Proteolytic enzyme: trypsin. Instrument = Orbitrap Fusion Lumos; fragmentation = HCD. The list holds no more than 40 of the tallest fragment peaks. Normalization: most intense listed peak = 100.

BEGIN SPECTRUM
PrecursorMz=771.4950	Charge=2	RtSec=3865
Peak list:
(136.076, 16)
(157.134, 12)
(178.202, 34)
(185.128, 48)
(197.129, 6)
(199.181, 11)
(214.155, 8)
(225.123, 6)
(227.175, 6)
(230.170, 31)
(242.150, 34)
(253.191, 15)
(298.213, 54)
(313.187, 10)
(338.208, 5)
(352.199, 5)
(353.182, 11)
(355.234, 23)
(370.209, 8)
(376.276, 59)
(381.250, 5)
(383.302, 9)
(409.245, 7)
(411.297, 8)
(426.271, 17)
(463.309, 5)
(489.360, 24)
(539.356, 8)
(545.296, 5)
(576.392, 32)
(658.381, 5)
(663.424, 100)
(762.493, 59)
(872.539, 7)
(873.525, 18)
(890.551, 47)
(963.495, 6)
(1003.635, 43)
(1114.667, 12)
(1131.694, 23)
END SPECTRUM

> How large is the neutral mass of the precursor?
It comes to 1540.975 Da, via (m/z − 1.00728) × 2.

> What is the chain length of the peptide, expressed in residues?
12 amino acid residues.

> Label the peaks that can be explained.
376.276 → y1
489.360 → y2
576.392 → y3
663.424 → y4
762.493 → y5
890.551 → y6
1003.635 → y7
1131.694 → y8
185.128 → b2
298.213 → b3
411.297 → b4
539.356 → b5
872.539 → y6-H2O
873.525 → y6-NH3
1114.667 → y8-NH3
157.134 → a2
383.302 → a4
199.181 → int(LI-CO)
214.155 → int(IQ-CO)
227.175 → int(LI)
242.150 → int(IQ)
355.234 → int(LIQ)
370.209 → int(QLQ)
426.271 → int(ALIQ)
230.170 → whole tag

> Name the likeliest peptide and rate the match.
LALIQLQVSSIK[+229.1629]
ID confidence: near certain

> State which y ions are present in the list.
y1, y2, y3, y4, y5, y6, y7 and y8.